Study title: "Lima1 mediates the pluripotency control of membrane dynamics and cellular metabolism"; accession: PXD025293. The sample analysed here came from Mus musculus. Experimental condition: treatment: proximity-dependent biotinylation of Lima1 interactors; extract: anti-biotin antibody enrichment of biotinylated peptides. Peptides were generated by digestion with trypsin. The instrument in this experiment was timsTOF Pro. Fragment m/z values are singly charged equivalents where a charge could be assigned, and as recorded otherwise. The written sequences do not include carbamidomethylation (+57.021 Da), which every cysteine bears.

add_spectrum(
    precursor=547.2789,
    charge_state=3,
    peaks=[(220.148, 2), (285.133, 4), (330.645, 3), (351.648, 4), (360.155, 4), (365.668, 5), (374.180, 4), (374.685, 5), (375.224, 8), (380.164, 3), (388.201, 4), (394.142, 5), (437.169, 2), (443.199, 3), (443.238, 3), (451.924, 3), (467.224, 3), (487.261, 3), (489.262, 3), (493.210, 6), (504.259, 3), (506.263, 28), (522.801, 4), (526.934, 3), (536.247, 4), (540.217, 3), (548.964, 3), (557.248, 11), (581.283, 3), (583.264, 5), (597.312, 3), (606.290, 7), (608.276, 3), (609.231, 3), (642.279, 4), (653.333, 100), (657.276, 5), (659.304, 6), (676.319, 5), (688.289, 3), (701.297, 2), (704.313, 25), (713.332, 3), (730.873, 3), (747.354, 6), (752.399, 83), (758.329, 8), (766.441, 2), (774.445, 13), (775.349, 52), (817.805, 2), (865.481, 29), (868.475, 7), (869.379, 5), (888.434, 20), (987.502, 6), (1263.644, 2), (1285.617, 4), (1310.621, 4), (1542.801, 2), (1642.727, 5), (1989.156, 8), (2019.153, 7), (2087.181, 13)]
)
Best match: GTHFNFAIVFMDLK
Confidence: 99%
PTMs: none; Monoisotopic mass: 1638.8228 Da; Error: -4.9 ppm; Bonds covered: 8 of 13; Measured neutral mass: 1638.815 Da; Order not shown by the fragments: G1-F4, D12-K14
Matched peaks:
internal HF 285.133
internal MDL 360.155
y3 375.224
internal FMD 394.142
b4 443.199
internal VFMD 493.210
y4 506.263
b5-NH3 540.217
b5 557.248
y5 653.333
a6 676.319
b6 704.313
a7 747.354
y6 752.399
b7-NH3 758.329
b7 775.349
y7 865.481
b8 888.434
b9 987.502